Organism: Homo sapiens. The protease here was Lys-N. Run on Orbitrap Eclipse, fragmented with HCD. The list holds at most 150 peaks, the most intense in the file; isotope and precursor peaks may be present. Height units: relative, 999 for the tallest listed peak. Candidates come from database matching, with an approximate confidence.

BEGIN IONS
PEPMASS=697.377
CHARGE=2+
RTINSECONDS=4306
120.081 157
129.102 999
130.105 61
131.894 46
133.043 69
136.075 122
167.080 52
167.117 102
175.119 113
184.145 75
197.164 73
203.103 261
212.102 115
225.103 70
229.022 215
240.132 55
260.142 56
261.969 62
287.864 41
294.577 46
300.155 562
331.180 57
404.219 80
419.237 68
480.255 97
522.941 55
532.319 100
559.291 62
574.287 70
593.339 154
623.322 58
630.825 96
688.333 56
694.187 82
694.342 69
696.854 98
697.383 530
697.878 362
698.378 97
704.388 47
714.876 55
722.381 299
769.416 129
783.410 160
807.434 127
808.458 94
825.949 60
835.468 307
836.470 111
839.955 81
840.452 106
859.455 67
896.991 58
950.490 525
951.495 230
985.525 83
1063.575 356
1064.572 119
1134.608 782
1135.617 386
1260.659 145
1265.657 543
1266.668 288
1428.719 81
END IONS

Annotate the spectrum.
175.119	y1 +R
480.255	y4 +AAY
593.339	y5 +I
722.381	y6 +E
835.468	y7 +I
950.490	y8 +D
1063.575	y9 +L
1134.608	y10 +A
1265.657	y11 +M
260.142	b2 +KM
331.180	b3 +A
559.291	b5 +LD
985.525	b9
783.410	b7-H2O
300.155	internal ALD
136.075	immonium Y
836.470	y7 13C
951.495	y8 13C
1064.572	y9 13C
1135.617	y10 13C
1266.668	y11 13C

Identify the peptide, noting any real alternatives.
KMALDIEIAAYR
Probability correct: 99%

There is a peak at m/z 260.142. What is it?
m/z 260.142 = b2; the first 2 residues (KM), charge 1+.